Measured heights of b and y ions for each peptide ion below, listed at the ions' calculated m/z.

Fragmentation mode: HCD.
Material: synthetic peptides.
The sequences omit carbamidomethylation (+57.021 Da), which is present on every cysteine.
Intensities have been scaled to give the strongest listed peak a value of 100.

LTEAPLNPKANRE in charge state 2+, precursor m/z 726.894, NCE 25
148.0604 1 y1
215.1390 21 b2
304.1616 2 y2
344.1816 22 b3
414.7198 3 y7++
415.2187 31 b4
418.2045 6 y3
471.2618 1 y8++
489.2416 10 y4
512.2715 4 b5
519.7881 100 y9++
555.3067 66 y10++
617.3365 2 y5
619.8280 46 y11++
625.3555 6 b6
653.3673 10 b12++
670.3519 36 y12++
714.3893 61 y6
739.3985 15 b7
828.4323 18 y7
836.4512 1 b8
941.5163 7 y8
964.5462 1 b9
1035.5834 2 b10
1038.5691 82 y9
1109.6062 10 y10
1238.6488 9 y11
1339.6964 1 y12

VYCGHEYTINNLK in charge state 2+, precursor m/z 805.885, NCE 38
147.1128 100 y1
260.1969 44 y2
263.1390 40 b2
374.2398 18 y3
488.2827 28 y4
617.2501 37 b5
746.2927 62 b6
865.4778 25 y7
909.3560 44 b7
994.5204 19 y8
1010.4036 35 b8
1237.5306 28 b10

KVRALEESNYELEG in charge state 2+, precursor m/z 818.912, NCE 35
205.0819 17 y2
228.1707 4 b2
318.1660 18 y3
384.2718 14 b3
413.7427 13 b7++
455.3089 6 b4
457.2587 17 b8++
514.2802 77 b9++
568.3929 23 b5
595.8118 65 b10++
660.3331 53 b11++
697.4355 48 b6
716.8752 13 b12++
826.4781 46 b7
913.5101 22 b8
1027.5531 100 b9
1190.6165 26 b10
1319.6591 67 b11
1432.7430 4 b12

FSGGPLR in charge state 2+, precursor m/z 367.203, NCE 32
175.1190 42 y1
235.1077 10 b2
288.2030 5 y2
385.2558 9 y3
442.2773 10 y4
499.2987 91 y5
586.3307 100 y6

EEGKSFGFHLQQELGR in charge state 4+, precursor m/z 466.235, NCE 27
175.1190 12 y1
232.1404 70 y2
259.0925 3 b2
266.1241 1 b5++
339.6583 2 b6++
345.2245 100 y3
365.6957 1 y6++
378.1856 2 b10+++
444.2089 1 b4
474.2671 31 y4
490.7672 5 y8++
510.2327 1 b9++
516.2757 2 y13+++
535.2828 47 y14+++
564.3015 4 y9++
566.7747 7 b10++
578.2971 6 y15+++
592.8122 23 y10++
602.3256 7 y5
630.8040 28 b11++
666.3464 4 y11++
678.3093 3 b6
694.8333 2 b12++
709.8624 11 y12++
730.3842 4 y6
759.3546 2 b13++
843.4683 3 y7

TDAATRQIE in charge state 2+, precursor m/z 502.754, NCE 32
148.0604 22 y1
217.0819 68 b2
261.1445 6 y2
288.1190 25 b3
359.1561 2 b4
372.6854 6 b7++
545.3042 12 y4
616.3049 9 b6
646.3519 44 y5
717.3890 58 y6
744.3635 25 b7
788.4261 100 y7
857.4476 8 b8
903.4531 23 y8

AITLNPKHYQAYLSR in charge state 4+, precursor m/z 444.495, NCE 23
175.1190 1 y1
185.1284 6 b2
188.1212 1 y3++
262.1510 1 y2
269.6528 1 y4++
286.1761 1 b3
305.1714 1 y5++
369.2007 1 y6++
375.2350 3 y3
389.5487 1 b10+++
413.2278 1 b11+++
421.5595 1 y10+++
438.2585 1 b8++
450.7323 2 y7++
459.5739 4 y11+++
497.2685 3 y12+++
519.2618 1 y8++
530.9511 100 y13+++
534.2876 1 b14+++
538.2984 3 y4
568.6458 10 y14+++
583.3093 1 y9++
583.8195 1 b10++
609.3355 5 y5
619.3380 1 b11++
631.8356 9 y10++
688.8571 13 y11++
700.8697 1 b12++
737.3940 1 y6
745.3992 2 y12++
795.9230 1 y13++
800.9277 1 b14++
900.4574 1 y7
1037.5164 1 y8